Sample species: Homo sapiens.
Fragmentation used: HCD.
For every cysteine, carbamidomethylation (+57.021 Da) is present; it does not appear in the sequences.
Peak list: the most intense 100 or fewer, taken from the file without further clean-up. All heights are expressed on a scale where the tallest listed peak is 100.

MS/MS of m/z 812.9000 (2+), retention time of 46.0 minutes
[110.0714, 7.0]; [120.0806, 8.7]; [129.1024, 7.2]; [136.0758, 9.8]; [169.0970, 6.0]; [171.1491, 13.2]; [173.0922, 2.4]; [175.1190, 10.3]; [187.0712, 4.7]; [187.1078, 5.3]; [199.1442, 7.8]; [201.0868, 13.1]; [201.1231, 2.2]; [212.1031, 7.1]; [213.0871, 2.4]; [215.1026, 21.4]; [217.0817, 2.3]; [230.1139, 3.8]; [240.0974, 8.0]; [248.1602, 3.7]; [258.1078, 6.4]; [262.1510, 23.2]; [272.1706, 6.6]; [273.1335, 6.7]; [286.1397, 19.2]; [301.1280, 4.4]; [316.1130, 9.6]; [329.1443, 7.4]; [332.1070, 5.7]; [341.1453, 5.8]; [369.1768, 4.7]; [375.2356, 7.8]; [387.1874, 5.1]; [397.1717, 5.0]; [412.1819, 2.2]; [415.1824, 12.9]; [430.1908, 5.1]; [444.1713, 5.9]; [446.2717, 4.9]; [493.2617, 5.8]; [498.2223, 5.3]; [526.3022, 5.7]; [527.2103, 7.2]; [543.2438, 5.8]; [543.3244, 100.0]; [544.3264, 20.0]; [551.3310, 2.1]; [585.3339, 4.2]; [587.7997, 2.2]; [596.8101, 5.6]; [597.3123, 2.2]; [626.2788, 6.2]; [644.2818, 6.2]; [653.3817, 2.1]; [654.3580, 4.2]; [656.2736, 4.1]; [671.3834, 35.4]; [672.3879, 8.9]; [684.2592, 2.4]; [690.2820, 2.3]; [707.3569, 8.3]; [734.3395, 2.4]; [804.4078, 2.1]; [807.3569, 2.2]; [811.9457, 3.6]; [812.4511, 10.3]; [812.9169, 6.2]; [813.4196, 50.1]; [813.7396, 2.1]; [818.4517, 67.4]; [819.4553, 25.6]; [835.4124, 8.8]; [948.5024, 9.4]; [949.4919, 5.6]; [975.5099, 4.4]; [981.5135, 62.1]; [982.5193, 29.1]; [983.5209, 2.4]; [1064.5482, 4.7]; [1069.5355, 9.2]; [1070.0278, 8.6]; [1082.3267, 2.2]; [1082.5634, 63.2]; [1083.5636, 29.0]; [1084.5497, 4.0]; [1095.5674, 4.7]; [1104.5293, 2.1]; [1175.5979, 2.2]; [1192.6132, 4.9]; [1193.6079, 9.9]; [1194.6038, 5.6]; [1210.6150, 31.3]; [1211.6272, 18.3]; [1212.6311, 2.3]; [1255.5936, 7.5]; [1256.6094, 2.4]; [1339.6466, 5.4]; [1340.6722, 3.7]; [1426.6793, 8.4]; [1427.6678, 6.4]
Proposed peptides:
1. VDAEQTYFQPAISR - near certain
PTMs: none
Formula: C72H109N19O24
Monoisotopic mass: 1623.7893 Da
Precursor error: -2.4 ppm
Backbone bonds with an ion: 12 of 13
Source protein: Proline dehydrogenase 1, mitochondrial (PRODH, O43272)
Taxon: Homo sapiens
Measured neutral mass: 1623.785 Da
Order taken from the database: V1-D2
Explained peaks: 543.3244 = y5; 818.4517 = y7; 1082.5634 = y9; 981.5135 = y8; 671.3834 = y6; 1210.6150 = y10; 982.5193 = y8 isotope; 1083.5636 = y9 isotope; 819.4553 = y7 isotope; 262.1510 = y2; 215.1026 = b2; 544.3264 = y5 isotope; 286.1397 = b3; 1211.6272 = y10 isotope; 201.0868 = internal-AE; 415.1824 = b4; 175.1190 = y1; 136.0758 = immonium Y; 316.1130 = internal-DAE; 672.3879 = y6 isotope; 120.0806 = immonium F; 240.0974 = internal-EQ-H2O; 375.2356 = y3; 329.1443 = internal-AEQ; 212.1031 = internal-QT-H2O; 258.1078 = internal-EQ; 626.2788 = b6-H2O; 169.0970 = internal-PA; 444.1713 = internal-DAEQ; 543.2438 = b5; 526.3022 = y5-NH3; 596.8101 = y10-H2O++; 187.1078 = a2; 430.1908 = internal-AEQT; 387.1874 = a4; 397.1717 = b4-H2O; 1192.6132 = y10-H2O; 446.2717 = y4; 187.0712 = internal-DA; 1064.5482 = y9-H2O; 654.3580 = y6-NH3; 230.1139 = internal-QT; 173.0922 = internal-AE-CO; 983.5209 = y8 2nd isotope; 1212.6311 = y10 2nd isotope; 597.3123 = y10-H2O++ isotope; 201.1231 = internal-IS; 807.3569 = b7